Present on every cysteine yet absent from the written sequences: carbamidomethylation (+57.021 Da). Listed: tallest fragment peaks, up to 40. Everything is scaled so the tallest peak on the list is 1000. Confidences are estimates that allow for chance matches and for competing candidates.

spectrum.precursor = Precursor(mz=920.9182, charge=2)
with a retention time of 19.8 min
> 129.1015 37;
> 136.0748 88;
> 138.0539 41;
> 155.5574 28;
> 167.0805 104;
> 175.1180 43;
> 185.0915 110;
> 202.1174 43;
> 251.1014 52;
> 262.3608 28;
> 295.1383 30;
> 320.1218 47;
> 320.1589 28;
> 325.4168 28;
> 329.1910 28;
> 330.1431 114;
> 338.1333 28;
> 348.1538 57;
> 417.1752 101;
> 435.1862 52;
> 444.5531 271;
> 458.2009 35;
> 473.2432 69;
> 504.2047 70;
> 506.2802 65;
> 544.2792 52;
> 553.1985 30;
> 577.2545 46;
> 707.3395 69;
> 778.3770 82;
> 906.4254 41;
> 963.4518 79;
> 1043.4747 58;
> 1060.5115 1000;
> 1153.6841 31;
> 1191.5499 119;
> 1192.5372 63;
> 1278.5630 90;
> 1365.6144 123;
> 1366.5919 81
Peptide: GAPSYSSMPGQAYAGSGPR
P(correct): 0.99
Mods: none
Calculated mass: 1839.8210 Da
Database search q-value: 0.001
From protein: Uncharacterized protein (PHATRDRAFT_49957, B7GCF7)
Species: Phaeodactylum tricornutum
Fragment annotation:
> 129.1015 37 unknown;
> 136.0748 88 Imm-Y;
> 138.0539 41 unknown;
> 155.5574 28 unknown;
> 167.0805 104 internal PS-H2O;
> 175.1180 43 y1+;
> 185.0915 110 internal PS;
> 202.1174 43 unknown;
> 251.1014 52 internal SY;
> 262.3608 28 unknown;
> 295.1383 30 b4-H2O+;
> 320.1218 47 internal SYS-H2O;
> 320.1589 28 unknown;
> 325.4168 28 unknown;
> 329.1910 28 y3+;
> 330.1431 114 internal PSY-H2O;
> 338.1333 28 internal SYS;
> 348.1538 57 internal PSY;
> 417.1752 101 unknown;
> 435.1862 52 internal PSYS;
> 444.5531 271 unknown;
> 458.2009 35 b5-H2O+;
> 473.2432 69 y5+;
> 504.2047 70 unknown;
> 506.2802 65 unknown;
> 544.2792 52 y6+;
> 553.1985 30 unknown;
> 577.2545 46 unknown;
> 707.3395 69 y7+;
> 778.3770 82 y8+;
> 906.4254 41 y9+;
> 963.4518 79 y10+;
> 1043.4747 58 y11-NH3+;
> 1060.5115 1000 y11+;
> 1153.6841 31 unknown;
> 1191.5499 119 y12+;
> 1192.5372 63 unknown;
> 1278.5630 90 unknown;
> 1365.6144 123 y14+;
> 1366.5919 81 unknown

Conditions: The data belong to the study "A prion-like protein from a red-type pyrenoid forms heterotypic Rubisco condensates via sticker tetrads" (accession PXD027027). The material is from Phaeodactylum tricornutum CCAP 1055/1. Experimental condition: strain: CCAP 1055/1; material: cells, soluble lysate fraction; extract: anti-Rubisco co-immunoprecipitation; treatment: DSP crosslinking. The digesting enzyme was trypsin. Setup: Q Exactive, HCD.